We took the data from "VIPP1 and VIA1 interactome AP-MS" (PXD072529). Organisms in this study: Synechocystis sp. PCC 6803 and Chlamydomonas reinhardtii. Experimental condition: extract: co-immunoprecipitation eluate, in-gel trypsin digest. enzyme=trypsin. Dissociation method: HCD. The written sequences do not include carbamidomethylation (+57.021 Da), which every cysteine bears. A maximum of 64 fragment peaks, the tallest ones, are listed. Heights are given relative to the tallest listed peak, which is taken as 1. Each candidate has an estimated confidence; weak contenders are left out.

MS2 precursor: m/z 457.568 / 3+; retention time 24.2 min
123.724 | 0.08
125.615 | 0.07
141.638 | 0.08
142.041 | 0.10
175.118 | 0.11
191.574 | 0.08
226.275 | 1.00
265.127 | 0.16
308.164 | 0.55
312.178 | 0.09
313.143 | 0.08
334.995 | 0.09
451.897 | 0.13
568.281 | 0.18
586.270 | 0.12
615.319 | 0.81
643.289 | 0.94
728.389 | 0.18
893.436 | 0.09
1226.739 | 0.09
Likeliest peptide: NEWGRLSPQQR 40%
Precursor neutral mass: 1369.682 Da
Assignments: 175.118 y1 | 308.164 y5^2+ | 313.143 b5-H2O^2+ | 451.897 prec-NH3^3+ | 615.319 y5 | 643.289 b5